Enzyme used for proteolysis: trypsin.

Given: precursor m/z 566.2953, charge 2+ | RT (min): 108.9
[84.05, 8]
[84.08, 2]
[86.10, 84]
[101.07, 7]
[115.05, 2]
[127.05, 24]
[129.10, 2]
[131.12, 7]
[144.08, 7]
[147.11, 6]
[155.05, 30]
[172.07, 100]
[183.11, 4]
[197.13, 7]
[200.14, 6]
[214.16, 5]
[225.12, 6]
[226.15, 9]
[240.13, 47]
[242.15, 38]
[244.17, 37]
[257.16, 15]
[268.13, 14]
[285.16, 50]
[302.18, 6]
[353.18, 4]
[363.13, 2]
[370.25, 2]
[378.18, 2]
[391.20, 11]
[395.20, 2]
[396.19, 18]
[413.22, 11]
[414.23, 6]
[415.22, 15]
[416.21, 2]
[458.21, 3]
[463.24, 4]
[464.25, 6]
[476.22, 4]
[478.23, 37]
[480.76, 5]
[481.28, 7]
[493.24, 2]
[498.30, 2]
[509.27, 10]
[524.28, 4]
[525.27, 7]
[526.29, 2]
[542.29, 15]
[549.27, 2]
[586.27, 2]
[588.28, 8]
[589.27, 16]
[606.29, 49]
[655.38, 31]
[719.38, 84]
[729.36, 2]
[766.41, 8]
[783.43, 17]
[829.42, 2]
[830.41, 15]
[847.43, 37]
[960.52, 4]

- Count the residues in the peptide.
  Its length is 10 residues.

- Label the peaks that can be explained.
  [(172.07, "b2"), (719.38, "y6"), (86.10, "imm(L/I)"), (285.16, "b3"), (606.29, "y5"), (242.15, "IQ internal"), (244.17, "y2"), (478.23, "y4"), (847.43, "y7"), (655.38, "y6-CH4SO"), (155.05, "b2-NH3"), (396.19, "b4-NH3"), (783.43, "y7-CH4SO"), (589.27, "y5-NH3"), (830.41, "y7-NH3"), (542.29, "y5-CH4SO"), (415.22, "y7-H2O++"), (257.16, "a3"), (268.13, "b3-NH3"), (413.22, "b4"), (391.20, "y3"), (509.27, "b5-NH3"), (226.15, "y2-H2O"), (588.28, "y5-H2O"), (84.05, "imm(Q-NH3)"), (144.08, "a2"), (101.07, "imm(Q)"), (147.11, "y1"), (414.23, "y4-CH4SO"), (480.76, "y8++"), (214.16, "IQ-CO internal"), (476.22, "IQSM(ox) internal"), (960.52, "y8"), (395.20, "b4-H2O"), (84.08, "imm(K-NH3)"), (829.42, "y7-H2O"), (363.13, "QSM(ox) internal"), (129.10, "y1-H2O")]

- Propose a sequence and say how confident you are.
  GNIQIQSM(ox)PK
Probability correct: 0.99